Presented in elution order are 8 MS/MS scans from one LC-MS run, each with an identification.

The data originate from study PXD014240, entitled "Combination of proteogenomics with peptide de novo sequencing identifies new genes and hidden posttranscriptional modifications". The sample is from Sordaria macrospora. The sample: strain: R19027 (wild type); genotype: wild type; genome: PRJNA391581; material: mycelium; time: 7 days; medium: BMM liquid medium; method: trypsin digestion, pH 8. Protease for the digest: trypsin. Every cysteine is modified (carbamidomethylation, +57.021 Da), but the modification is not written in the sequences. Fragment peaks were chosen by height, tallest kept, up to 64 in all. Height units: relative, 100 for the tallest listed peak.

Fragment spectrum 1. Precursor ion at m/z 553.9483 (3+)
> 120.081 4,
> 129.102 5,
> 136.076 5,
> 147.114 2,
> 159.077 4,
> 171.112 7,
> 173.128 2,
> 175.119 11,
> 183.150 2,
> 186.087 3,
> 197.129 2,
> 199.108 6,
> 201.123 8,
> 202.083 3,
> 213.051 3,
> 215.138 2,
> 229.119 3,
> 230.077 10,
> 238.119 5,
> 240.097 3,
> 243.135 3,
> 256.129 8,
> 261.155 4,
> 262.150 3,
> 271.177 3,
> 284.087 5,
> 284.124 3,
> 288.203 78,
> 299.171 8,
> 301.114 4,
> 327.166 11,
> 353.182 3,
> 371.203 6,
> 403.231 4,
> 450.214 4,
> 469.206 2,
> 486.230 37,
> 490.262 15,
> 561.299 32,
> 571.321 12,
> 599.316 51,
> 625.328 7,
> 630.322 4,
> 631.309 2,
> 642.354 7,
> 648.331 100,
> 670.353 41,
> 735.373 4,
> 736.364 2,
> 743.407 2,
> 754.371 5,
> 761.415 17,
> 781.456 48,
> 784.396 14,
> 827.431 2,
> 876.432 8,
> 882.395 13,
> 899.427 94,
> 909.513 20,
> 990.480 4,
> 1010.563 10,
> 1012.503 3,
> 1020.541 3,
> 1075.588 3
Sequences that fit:
1. RVDDLANDLSASDLR 99%
Assignments:
> 120.081 4 "?",
> 129.102 5 "?",
> 136.076 5 "?",
> 147.114 2 "?",
> 159.077 4 "internal SA",
> 171.112 7 "?",
> 173.128 2 "internal LS-CO",
> 175.119 11 "y1",
> 183.150 2 "?",
> 186.087 3 "internal AN",
> 197.129 2 "?",
> 199.108 6 "?",
> 201.123 8 "internal LS",
> 202.083 3 "internal ND-CO",
> 213.051 3 "?",
> 215.138 2 "?",
> 229.119 3 "internal DL",
> 230.077 10 "internal ND",
> 238.119 5 "?",
> 240.097 3 "?",
> 243.135 3 "?",
> 256.129 8 "?",
> 261.155 4 "?",
> 262.150 3 "?",
> 271.177 3 "y2-NH3",
> 284.087 5 "?",
> 284.124 3 "?",
> 288.203 78 "y2",
> 299.171 8 "internal LAN",
> 301.114 4 "internal AND",
> 327.166 11 "b6-NH3++",
> 353.182 3 "?",
> 371.203 6 "b3",
> 403.231 4 "y3",
> 450.214 4 "b8++",
> 469.206 2 "b4-NH3",
> 486.230 37 "b4",
> 490.262 15 "y4",
> 561.299 32 "y5",
> 571.321 12 "a5",
> 599.316 51 "b5",
> 625.328 7 "?",
> 630.322 4 "y6-H2O",
> 631.309 2 "y6-NH3",
> 642.354 7 "a6",
> 648.331 100 "y6",
> 670.353 41 "b6",
> 735.373 4 "?",
> 736.364 2 "?",
> 743.407 2 "y7-H2O",
> 754.371 5 "?",
> 761.415 17 "y7",
> 781.456 48 "?",
> 784.396 14 "b7",
> 827.431 2 "?",
> 876.432 8 "?",
> 882.395 13 "b8-NH3",
> 899.427 94 "b8",
> 909.513 20 "?",
> 990.480 4 "y9",
> 1010.563 10 "?",
> 1012.503 3 "b9",
> 1020.541 3 "?",
> 1075.588 3 "?"

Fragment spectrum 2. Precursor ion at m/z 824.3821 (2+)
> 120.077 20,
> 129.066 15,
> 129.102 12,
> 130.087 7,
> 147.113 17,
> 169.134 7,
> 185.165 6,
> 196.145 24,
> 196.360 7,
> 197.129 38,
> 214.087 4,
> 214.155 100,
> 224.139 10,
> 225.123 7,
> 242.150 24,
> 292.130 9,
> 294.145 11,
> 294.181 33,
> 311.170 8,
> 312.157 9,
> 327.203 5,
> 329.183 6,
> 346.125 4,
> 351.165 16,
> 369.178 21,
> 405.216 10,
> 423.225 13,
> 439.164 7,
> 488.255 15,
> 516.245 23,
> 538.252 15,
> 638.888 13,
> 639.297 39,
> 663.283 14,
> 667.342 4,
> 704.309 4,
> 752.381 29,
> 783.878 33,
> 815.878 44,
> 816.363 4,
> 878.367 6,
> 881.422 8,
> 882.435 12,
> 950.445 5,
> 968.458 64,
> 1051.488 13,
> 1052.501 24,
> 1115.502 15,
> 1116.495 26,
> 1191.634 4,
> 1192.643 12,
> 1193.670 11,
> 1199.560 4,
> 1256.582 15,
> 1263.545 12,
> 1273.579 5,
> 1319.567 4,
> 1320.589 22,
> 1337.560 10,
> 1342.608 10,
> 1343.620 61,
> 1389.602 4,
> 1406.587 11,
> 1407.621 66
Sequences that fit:
1. QISGFM[+15.9949]SEITDEFK 99%
Assignments:
> 120.077 20 "?",
> 129.066 15 "?",
> 129.102 12 "y1-H2O",
> 130.087 7 "y1-NH3",
> 147.113 17 "y1",
> 169.134 7 "?",
> 185.165 6 "?",
> 196.145 24 "?",
> 196.360 7 "?",
> 197.129 38 "?",
> 214.087 4 "?",
> 214.155 100 "a2",
> 224.139 10 "b2-H2O",
> 225.123 7 "b2-NH3",
> 242.150 24 "b2",
> 292.130 9 "internal SGF",
> 294.145 11 "?",
> 294.181 33 "y2",
> 311.170 8 "b3-H2O",
> 312.157 9 "b3-NH3",
> 327.203 5 "?",
> 329.183 6 "b3",
> 346.125 4 "internal TDE",
> 351.165 16 "?",
> 369.178 21 "b4-NH3",
> 405.216 10 "y3-H2O",
> 423.225 13 "y3",
> 439.164 7 "internal SGFM[+15.9949]",
> 488.255 15 "?",
> 516.245 23 "b5-NH3",
> 538.252 15 "y4",
> 638.888 13 "?",
> 639.297 39 "y5",
> 663.283 14 "b6-NH3",
> 667.342 4 "?",
> 704.309 4 "?",
> 752.381 29 "y6",
> 783.878 33 "?",
> 815.878 44 "precursor-NH3++",
> 816.363 4 "?",
> 878.367 6 "b8-H2O",
> 881.422 8 "y7",
> 882.435 12 "?",
> 950.445 5 "y8-H2O",
> 968.458 64 "y8",
> 1051.488 13 "y9-CH4SO",
> 1052.501 24 "?",
> 1115.502 15 "y9",
> 1116.495 26 "?",
> 1191.634 4 "?",
> 1192.643 12 "?",
> 1193.670 11 "?",
> 1199.560 4 "?",
> 1256.582 15 "?",
> 1263.545 12 "?",
> 1273.579 5 "?",
> 1319.567 4 "y11",
> 1320.589 22 "?",
> 1337.560 10 "b12-NH3",
> 1342.608 10 "y12-CH4SO",
> 1343.620 61 "?",
> 1389.602 4 "y12-NH3",
> 1406.587 11 "?",
> 1407.621 66 "?"

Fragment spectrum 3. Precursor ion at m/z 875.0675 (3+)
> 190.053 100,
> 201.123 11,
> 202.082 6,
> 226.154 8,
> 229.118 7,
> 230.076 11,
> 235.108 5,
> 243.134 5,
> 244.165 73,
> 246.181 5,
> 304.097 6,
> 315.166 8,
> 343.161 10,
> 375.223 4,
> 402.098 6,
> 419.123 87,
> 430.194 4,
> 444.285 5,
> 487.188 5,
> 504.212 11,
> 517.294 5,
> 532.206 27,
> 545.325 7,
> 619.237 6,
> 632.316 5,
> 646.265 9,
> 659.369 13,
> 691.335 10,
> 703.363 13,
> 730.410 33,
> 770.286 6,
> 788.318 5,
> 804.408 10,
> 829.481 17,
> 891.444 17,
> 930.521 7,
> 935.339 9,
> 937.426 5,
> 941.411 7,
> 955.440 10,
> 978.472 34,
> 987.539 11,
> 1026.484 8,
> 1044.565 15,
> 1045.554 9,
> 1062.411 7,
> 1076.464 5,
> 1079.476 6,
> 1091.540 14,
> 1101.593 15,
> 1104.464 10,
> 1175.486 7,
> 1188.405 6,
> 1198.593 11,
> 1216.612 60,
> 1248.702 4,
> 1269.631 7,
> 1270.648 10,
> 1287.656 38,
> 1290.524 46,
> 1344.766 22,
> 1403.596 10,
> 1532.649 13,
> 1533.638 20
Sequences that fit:
1. LDYDRDYYADLELSSTADAAEVK 90%
Assignments:
> 190.053 100 "?",
> 201.123 11 "a2",
> 202.082 6 "?",
> 226.154 8 "?",
> 229.118 7 "b2",
> 230.076 11 "?",
> 235.108 5 "?",
> 243.134 5 "?",
> 244.165 73 "?",
> 246.181 5 "y2",
> 304.097 6 "?",
> 315.166 8 "?",
> 343.161 10 "?",
> 375.223 4 "y3",
> 402.098 6 "?",
> 419.123 87 "?",
> 430.194 4 "?",
> 444.285 5 "?",
> 487.188 5 "?",
> 504.212 11 "?",
> 517.294 5 "y5",
> 532.206 27 "?",
> 545.325 7 "?",
> 619.237 6 "?",
> 632.316 5 "y6",
> 646.265 9 "?",
> 659.369 13 "?",
> 691.335 10 "?",
> 703.363 13 "y7",
> 730.410 33 "?",
> 770.286 6 "?",
> 788.318 5 "?",
> 804.408 10 "y8",
> 829.481 17 "?",
> 891.444 17 "y9",
> 930.521 7 "?",
> 935.339 9 "?",
> 937.426 5 "?",
> 941.411 7 "b7",
> 955.440 10 "?",
> 978.472 34 "y10",
> 987.539 11 "?",
> 1026.484 8 "?",
> 1044.565 15 "?",
> 1045.554 9 "?",
> 1062.411 7 "?",
> 1076.464 5 "a8",
> 1079.476 6 "?",
> 1091.540 14 "y11",
> 1101.593 15 "?",
> 1104.464 10 "b8",
> 1175.486 7 "b9",
> 1188.405 6 "?",
> 1198.593 11 "?",
> 1216.612 60 "?",
> 1248.702 4 "?",
> 1269.631 7 "?",
> 1270.648 10 "?",
> 1287.656 38 "?",
> 1290.524 46 "b10",
> 1344.766 22 "?",
> 1403.596 10 "b11",
> 1532.649 13 "b12",
> 1533.638 20 "?"

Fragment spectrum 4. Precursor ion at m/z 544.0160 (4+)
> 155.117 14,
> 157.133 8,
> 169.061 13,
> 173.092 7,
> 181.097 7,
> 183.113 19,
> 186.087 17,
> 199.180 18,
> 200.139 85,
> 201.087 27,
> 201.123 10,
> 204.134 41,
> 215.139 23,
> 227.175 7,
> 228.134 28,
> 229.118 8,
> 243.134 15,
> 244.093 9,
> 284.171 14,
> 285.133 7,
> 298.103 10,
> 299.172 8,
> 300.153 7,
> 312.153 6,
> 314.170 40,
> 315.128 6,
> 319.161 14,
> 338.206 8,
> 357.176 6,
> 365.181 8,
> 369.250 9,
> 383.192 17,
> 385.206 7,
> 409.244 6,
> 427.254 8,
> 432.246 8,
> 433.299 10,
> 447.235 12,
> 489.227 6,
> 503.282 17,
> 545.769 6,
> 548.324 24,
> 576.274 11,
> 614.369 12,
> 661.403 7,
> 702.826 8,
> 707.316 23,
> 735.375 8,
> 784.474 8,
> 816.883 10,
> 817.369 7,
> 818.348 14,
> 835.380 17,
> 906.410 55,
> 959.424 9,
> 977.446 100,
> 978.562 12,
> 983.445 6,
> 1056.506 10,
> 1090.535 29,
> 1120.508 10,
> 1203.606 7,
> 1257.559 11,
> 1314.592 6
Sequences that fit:
1. ANELLDIFHHTM[+15.9949]TMALDGK 90%
2. ANELLDIFHHTMTM[+15.9949]ALDGK 10%
These differ only in where the modification sits.
Assignments for the leading candidate:
> 155.117 14 "?",
> 157.133 8 "?",
> 169.061 13 "b2-NH3",
> 173.092 7 "?",
> 181.097 7 "?",
> 183.113 19 "?",
> 186.087 17 "b2",
> 199.180 18 "?",
> 200.139 85 "?",
> 201.087 27 "?",
> 201.123 10 "?",
> 204.134 41 "y2",
> 215.139 23 "?",
> 227.175 7 "?",
> 228.134 28 "?",
> 229.118 8 "?",
> 243.134 15 "?",
> 244.093 9 "?",
> 284.171 14 "?",
> 285.133 7 "?",
> 298.103 10 "b3-NH3",
> 299.172 8 "?",
> 300.153 7 "?",
> 312.153 6 "?",
> 314.170 40 "?",
> 315.128 6 "b3",
> 319.161 14 "y3",
> 338.206 8 "?",
> 357.176 6 "?",
> 365.181 8 "?",
> 369.250 9 "?",
> 383.192 17 "?",
> 385.206 7 "?",
> 409.244 6 "?",
> 427.254 8 "?",
> 432.246 8 "y4",
> 433.299 10 "?",
> 447.235 12 "?",
> 489.227 6 "?",
> 503.282 17 "y5",
> 545.769 6 "?",
> 548.324 24 "?",
> 576.274 11 "?",
> 614.369 12 "?",
> 661.403 7 "?",
> 702.826 8 "y12++",
> 707.316 23 "?",
> 735.375 8 "y7",
> 784.474 8 "?",
> 816.883 10 "y14++",
> 817.369 7 "?",
> 818.348 14 "?",
> 835.380 17 "?",
> 906.410 55 "?",
> 959.424 9 "?",
> 977.446 100 "?",
> 978.562 12 "?",
> 983.445 6 "y9",
> 1056.506 10 "?",
> 1090.535 29 "?",
> 1120.508 10 "y10",
> 1203.606 7 "?",
> 1257.559 11 "y11",
> 1314.592 6 "?"
Probably mixed in: NLAELIAAQMEYHK (3+, m/z 544.28): b2 228.134, y2 284.171, b3 299.172, y3 447.235, y4 576.274, y5 707.316, y6 835.380, y7 906.410, y8 977.446, y9 1090.535

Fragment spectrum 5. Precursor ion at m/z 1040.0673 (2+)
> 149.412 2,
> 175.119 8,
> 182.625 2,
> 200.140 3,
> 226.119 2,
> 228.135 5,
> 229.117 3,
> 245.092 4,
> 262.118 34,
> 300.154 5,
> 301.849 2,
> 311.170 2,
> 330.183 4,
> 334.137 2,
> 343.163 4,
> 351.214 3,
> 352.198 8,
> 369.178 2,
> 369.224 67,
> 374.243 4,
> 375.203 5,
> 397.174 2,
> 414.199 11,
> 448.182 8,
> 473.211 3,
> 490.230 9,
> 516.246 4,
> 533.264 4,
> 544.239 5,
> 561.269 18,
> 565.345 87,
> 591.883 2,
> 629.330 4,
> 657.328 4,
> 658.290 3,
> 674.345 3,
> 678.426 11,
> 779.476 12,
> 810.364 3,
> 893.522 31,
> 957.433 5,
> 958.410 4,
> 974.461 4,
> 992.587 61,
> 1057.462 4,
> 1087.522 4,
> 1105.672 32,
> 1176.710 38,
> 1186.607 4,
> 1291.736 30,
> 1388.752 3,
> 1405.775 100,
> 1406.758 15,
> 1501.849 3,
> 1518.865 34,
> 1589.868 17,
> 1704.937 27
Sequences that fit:
1. FNIDAINDAIVNTIPVPPR 99%
Assignments:
> 149.412 2 "?",
> 175.119 8 "y1",
> 182.625 2 "?",
> 200.140 3 "internal NI-CO",
> 226.119 2 "?",
> 228.135 5 "internal NI",
> 229.117 3 "internal ID",
> 245.092 4 "b2-NH3",
> 262.118 34 "b2",
> 300.154 5 "internal IDA",
> 301.849 2 "?",
> 311.170 2 "?",
> 330.183 4 "?",
> 334.137 2 "?",
> 343.163 4 "internal NID",
> 351.214 3 "y3-H2O",
> 352.198 8 "y3-NH3",
> 369.178 2 "?",
> 369.224 67 "y3",
> 374.243 4 "?",
> 375.203 5 "b3",
> 397.174 2 "?",
> 414.199 11 "internal NIDA",
> 448.182 8 "?",
> 473.211 3 "?",
> 490.230 9 "b4",
> 516.246 4 "?",
> 533.264 4 "?",
> 544.239 5 "b5-NH3",
> 561.269 18 "b5",
> 565.345 87 "y5",
> 591.883 2 "?",
> 629.330 4 "?",
> 657.328 4 "b6-NH3",
> 658.290 3 "?",
> 674.345 3 "b6",
> 678.426 11 "y6",
> 779.476 12 "y7",
> 810.364 3 "?",
> 893.522 31 "y8",
> 957.433 5 "b9-NH3",
> 958.410 4 "?",
> 974.461 4 "b9",
> 992.587 61 "y9",
> 1057.462 4 "?",
> 1087.522 4 "?",
> 1105.672 32 "y10",
> 1176.710 38 "y11",
> 1186.607 4 "b11",
> 1291.736 30 "y12",
> 1388.752 3 "y13-NH3",
> 1405.775 100 "y13",
> 1406.758 15 "?",
> 1501.849 3 "y14-NH3",
> 1518.865 34 "y14",
> 1589.868 17 "?",
> 1704.937 27 "y16"

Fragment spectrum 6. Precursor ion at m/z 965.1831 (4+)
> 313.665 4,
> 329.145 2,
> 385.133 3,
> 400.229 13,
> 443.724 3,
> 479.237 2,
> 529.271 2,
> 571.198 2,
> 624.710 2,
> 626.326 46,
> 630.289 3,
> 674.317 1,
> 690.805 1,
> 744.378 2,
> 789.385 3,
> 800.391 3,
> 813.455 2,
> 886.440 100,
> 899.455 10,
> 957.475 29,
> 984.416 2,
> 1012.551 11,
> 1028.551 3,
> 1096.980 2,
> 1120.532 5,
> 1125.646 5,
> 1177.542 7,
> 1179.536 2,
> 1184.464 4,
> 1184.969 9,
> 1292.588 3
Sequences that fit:
1. AQELGMIGVILYSDPGDDGEM[+15.9949]TEENGYAPYPEGPAR 90%
Assignments:
> 313.665 4 "y6++",
> 329.145 2 "b3",
> 385.133 3 "internal DPGD",
> 400.229 13 "y4",
> 443.724 3 "y8++",
> 479.237 2 "y9++",
> 529.271 2 "y5",
> 571.198 2 "internal PGDDGE",
> 624.710 2 "?",
> 626.326 46 "y6",
> 630.289 3 "b6",
> 674.317 1 "?",
> 690.805 1 "?",
> 744.378 2 "?",
> 789.385 3 "y7",
> 800.391 3 "b8",
> 813.455 2 "?",
> 886.440 100 "y8",
> 899.455 10 "b9",
> 957.475 29 "y9",
> 984.416 2 "?",
> 1012.551 11 "b10",
> 1028.551 3 "?",
> 1096.980 2 "?",
> 1120.532 5 "y10",
> 1125.646 5 "b11",
> 1177.542 7 "y11",
> 1179.536 2 "?",
> 1184.464 4 "y22++",
> 1184.969 9 "y22++ 13C",
> 1292.588 3 "?"

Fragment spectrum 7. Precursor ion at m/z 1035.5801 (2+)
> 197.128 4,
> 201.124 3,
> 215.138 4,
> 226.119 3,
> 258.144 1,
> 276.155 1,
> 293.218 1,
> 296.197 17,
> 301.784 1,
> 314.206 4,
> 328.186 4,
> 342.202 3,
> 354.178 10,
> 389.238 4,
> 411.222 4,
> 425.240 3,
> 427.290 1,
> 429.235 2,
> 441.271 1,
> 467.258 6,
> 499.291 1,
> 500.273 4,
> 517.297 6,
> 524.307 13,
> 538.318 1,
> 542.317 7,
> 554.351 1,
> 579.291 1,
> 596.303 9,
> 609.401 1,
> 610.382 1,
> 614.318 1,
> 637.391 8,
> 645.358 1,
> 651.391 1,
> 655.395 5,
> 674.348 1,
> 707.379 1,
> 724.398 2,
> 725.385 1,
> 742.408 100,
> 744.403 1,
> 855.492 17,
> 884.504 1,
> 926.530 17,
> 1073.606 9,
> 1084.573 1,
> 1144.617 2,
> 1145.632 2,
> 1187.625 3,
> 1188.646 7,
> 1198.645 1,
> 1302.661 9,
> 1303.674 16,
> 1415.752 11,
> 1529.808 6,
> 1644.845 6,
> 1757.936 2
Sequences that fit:
1. LTVLDLLDNFALPQQLEK 99%
Assignments:
> 197.128 4 "b2-H2O",
> 201.124 3 "internal TV",
> 215.138 4 "b2",
> 226.119 3 "internal PQ",
> 258.144 1 "y2-H2O",
> 276.155 1 "y2",
> 293.218 1 "?",
> 296.197 17 "b3-H2O",
> 301.784 1 "?",
> 314.206 4 "b3",
> 328.186 4 "internal VLD",
> 342.202 3 "internal LDL",
> 354.178 10 "internal PQQ",
> 389.238 4 "y3",
> 411.222 4 "?",
> 425.240 3 "?",
> 427.290 1 "b4",
> 429.235 2 "internal TVLD",
> 441.271 1 "internal VLDL",
> 467.258 6 "internal LPQQ",
> 499.291 1 "y4-H2O",
> 500.273 4 "y4-NH3",
> 517.297 6 "y4",
> 524.307 13 "b5-H2O",
> 538.318 1 "?",
> 542.317 7 "b5",
> 554.351 1 "?",
> 579.291 1 "?",
> 596.303 9 "internal PQQLE",
> 609.401 1 "?",
> 610.382 1 "?",
> 614.318 1 "?",
> 637.391 8 "b6-H2O",
> 645.358 1 "y5",
> 651.391 1 "?",
> 655.395 5 "b6",
> 674.348 1 "?",
> 707.379 1 "?",
> 724.398 2 "y6-H2O",
> 725.385 1 "y6-NH3",
> 742.408 100 "y6",
> 744.403 1 "?",
> 855.492 17 "y7",
> 884.504 1 "?",
> 926.530 17 "y8",
> 1073.606 9 "y9",
> 1084.573 1 "?",
> 1144.617 2 "b10",
> 1145.632 2 "?",
> 1187.625 3 "y10",
> 1188.646 7 "?",
> 1198.645 1 "b11-NH3",
> 1302.661 9 "y11",
> 1303.674 16 "?",
> 1415.752 11 "y12",
> 1529.808 6 "?",
> 1644.845 6 "?",
> 1757.936 2 "?"

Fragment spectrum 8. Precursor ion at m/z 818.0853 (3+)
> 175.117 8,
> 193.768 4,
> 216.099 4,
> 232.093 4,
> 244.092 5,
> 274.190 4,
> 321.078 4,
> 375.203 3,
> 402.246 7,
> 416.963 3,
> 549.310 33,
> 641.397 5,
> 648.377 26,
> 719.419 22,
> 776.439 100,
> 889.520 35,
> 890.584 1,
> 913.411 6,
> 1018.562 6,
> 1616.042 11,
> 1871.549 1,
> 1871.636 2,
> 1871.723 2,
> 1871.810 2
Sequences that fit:
1. SGSLADLTDALFNEELGAVFQVR 90%
Assignments:
> 175.117 8 "y1",
> 193.768 4 "?",
> 216.099 4 "?",
> 232.093 4 "b3",
> 244.092 5 "internal NE",
> 274.190 4 "y2",
> 321.078 4 "?",
> 375.203 3 "internal LFN",
> 402.246 7 "y3",
> 416.963 3 "?",
> 549.310 33 "y4",
> 641.397 5 "?",
> 648.377 26 "y5",
> 719.419 22 "y6",
> 776.439 100 "y7",
> 889.520 35 "y8",
> 890.584 1 "?",
> 913.411 6 "b10-H2O",
> 1018.562 6 "y9",
> 1616.042 11 "?",
> 1871.549 1 "?",
> 1871.636 2 "?",
> 1871.723 2 "?",
> 1871.810 2 "?"